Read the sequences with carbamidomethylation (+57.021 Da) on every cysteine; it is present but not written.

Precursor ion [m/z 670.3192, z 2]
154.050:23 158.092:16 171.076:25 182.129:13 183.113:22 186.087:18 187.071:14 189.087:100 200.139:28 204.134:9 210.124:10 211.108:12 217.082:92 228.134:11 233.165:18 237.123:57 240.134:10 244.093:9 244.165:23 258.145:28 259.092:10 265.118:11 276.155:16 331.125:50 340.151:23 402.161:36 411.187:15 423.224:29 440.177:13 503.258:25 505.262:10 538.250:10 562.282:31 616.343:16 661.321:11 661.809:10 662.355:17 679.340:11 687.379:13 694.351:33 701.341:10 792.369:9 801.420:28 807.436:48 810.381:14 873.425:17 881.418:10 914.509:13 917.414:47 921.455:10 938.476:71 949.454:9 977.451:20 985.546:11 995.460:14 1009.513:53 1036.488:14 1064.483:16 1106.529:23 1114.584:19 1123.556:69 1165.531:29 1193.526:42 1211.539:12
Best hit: SENAMIRDFEK, probability 99%
Explained intensity: 59% | Backbone bonds with an ion: 9 of 10 | Protein: Toluene tolerance family protein (SPO3726, Q5LM38) | Precursor neutral mass: 1338.624 Da
Fragment matches: 276.155 is y2+; 423.224 is y3+; 538.250 is y4+; 694.351 is y5+; 807.436 is y6+; 938.476 is y7+; 1009.513 is y8+; 505.262 is y8++; 1123.556 is y9+; 562.282 is y9++; 217.082 is b2+; 331.125 is b3+; 402.161 is b4+; 917.414 is b8+; 1064.483 is b9+; 1193.526 is b10+; 258.145 is y2-H2O+; 921.455 is y7-NH3+; 1106.529 is y9-NH3+; 189.087 is a2+; 1036.488 is a9+; 1165.531 is a10+; 661.809 is parent-NH3++; 158.092 is int. NA-CO; 186.087 is int. NA; 244.093 is int. EN

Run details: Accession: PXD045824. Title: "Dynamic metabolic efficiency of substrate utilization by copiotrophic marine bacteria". Species in the dataset: Alteromonas macleodii and Ruegeria pomeroyi DSS-3. Proteolysis was carried out with trypsin. Instrument for these spectra: Orbitrap Fusion.